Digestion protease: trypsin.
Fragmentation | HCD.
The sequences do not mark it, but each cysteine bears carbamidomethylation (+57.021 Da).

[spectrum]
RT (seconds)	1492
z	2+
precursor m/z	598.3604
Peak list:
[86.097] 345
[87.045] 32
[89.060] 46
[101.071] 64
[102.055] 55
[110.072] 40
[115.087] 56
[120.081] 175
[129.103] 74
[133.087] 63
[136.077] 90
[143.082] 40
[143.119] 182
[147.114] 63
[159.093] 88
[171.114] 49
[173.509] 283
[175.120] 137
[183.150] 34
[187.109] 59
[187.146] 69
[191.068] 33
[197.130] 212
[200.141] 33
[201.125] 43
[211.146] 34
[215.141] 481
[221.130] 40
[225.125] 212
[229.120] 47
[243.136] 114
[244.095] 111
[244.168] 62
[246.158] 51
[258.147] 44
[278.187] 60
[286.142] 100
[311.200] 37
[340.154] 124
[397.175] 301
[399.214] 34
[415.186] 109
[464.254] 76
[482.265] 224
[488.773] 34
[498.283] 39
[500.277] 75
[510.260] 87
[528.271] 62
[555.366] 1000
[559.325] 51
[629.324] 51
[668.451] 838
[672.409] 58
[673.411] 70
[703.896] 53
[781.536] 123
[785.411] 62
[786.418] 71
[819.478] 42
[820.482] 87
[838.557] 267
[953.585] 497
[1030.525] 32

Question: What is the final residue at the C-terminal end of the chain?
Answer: R, that is, arginine.

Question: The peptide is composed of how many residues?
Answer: Length: 11 residues.

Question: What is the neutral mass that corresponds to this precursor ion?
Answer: By the relation M = (m/z − 1.00728) × 2, M is 1194.706 Da.

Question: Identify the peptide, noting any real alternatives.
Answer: ELDGILPLVAR
Confidence in the match: very high, 99%
Next best: none close

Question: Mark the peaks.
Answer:
86.097 immonium L/I
102.055 a(1)
143.119 GI-CO internal
171.114 GI internal
175.120 y(1)
183.150 LP-CO internal
201.125 LD-CO internal
211.146 LP internal
215.141 a(2)
225.125 b(2)-H2O
229.120 LD internal
243.136 b(2)
246.158 y(2)
278.187 y(5)^2
286.142 LDG internal
340.154 b(3)-H2O
397.175 b(4)-H2O
415.186 b(4)
500.277 a(5)
510.260 b(5)-H2O
528.271 b(5)
555.366 y(5)
668.451 y(6)
781.536 y(7)
838.557 y(8)
953.585 y(9)

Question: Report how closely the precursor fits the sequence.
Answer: Compared with the calculated m/z (598.3559), the error amounts to +7.5 ppm.